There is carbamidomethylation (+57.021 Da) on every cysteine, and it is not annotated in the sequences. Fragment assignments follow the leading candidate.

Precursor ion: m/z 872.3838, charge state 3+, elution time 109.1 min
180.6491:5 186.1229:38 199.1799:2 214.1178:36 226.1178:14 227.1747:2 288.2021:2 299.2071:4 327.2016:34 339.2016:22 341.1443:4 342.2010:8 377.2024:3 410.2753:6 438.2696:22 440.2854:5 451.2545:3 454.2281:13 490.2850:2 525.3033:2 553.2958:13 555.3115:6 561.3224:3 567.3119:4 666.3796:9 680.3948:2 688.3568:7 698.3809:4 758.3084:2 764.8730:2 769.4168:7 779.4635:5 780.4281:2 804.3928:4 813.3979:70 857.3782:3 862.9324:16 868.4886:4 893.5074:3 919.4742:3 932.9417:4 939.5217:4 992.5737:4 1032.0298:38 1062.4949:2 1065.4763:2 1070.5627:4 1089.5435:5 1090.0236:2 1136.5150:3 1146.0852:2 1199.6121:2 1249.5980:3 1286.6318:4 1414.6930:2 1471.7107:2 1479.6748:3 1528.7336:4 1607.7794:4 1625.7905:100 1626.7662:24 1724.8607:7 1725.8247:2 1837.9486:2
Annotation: y2 +LR = 288.2021, y16^2+ = 932.9417, y18^2+ +CV = 1062.4949
Best hit: GDDGFCVFESNAIAHYVSNEDLR
Confidence: doubtful
Measured neutral mass: 2614.130 Da

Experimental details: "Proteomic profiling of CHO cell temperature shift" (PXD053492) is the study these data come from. Source species: Cricetulus griseus. Sample conditions: strain: CHO-K1 (monoclonal antibody producing); material: cells; medium: SFM-II; treatment: 37 °C (no shift). Digest: trypsin. Acquisition: HCD on Orbitrap Eclipse.